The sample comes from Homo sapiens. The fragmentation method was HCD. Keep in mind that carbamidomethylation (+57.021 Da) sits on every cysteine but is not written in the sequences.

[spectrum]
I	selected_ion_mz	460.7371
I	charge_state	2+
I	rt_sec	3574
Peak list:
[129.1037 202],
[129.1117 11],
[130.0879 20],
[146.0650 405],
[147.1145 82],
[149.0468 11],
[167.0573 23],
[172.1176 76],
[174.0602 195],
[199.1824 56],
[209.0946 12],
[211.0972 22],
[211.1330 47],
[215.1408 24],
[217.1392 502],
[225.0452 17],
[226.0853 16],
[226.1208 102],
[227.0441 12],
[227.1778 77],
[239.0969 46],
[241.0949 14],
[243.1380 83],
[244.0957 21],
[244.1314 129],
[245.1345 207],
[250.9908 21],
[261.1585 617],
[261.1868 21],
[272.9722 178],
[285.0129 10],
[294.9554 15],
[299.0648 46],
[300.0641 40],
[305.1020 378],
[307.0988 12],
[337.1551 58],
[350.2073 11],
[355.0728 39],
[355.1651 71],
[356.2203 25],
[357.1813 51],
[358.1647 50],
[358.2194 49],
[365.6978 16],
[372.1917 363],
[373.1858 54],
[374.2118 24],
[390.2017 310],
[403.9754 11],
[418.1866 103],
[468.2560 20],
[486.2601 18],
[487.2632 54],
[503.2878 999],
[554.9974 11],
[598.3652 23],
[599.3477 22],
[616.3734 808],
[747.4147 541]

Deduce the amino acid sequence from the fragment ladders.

Precursor m/z 460.7371 at 2+ works out to 919.460 Da neutral mass.

The y ions, taken from the C-terminus, build up from water plus a proton (19.018):
y1 147.1145: +128.0967 = K
y2 261.1585: +114.0440 = N
y3 390.2017: +129.0432 = E
y4 503.2878: +113.0861 = L/I
y5 616.3734: +113.0856 = L/I
y6 747.4147: +131.0413 = M
The last y ion falls 173.05 short of MH+, which corresponds to M with the terminal +42.01

b-ion series, N-terminus onward, starting at 1.007 (a proton):
b1 174.0602: +173.0529 = M with the terminal +42.01
b2 305.1020: +131.0418 = M
b3 418.1866: +113.0846 = L/I

Matched peptide: (ac)-MMLLENK. Calculated mass: 919.451 Da. The mass differences alone cannot distinguish L from I.

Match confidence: 0.99
Matched peaks: 147.1145 (y1), 261.1585 (y2), 390.2017 (y3), 503.2878 (y4), 616.3734 (y5), 747.4147 (y6), 374.2118 (y6^2+), 174.0602 (b1), 305.1020 (b2), 418.1866 (b3), 129.1037 (y1-H2O), 130.0879 (y1-NH3), 244.1314 (y2-NH3), 372.1917 (y3-H2O), 486.2601 (y4-NH3), 598.3652 (y5-H2O), 599.3477 (y5-NH3), 365.6978 (y6-NH3^2+), 146.0650 (a1), 199.1824 (int. LL-CO), 215.1408 (int. LE-CO), 217.1392 (int. ML-CO), 226.0853 (int. EN-H2O), 227.1778 (int. LL), 243.1380 (int. LE), 244.0957 (int. EN), 245.1345 (int. ML), 356.2203 (int. LLE), 357.1813 (int. LEN), 358.2194 (int. MLL), 487.2632 (int. MLLE)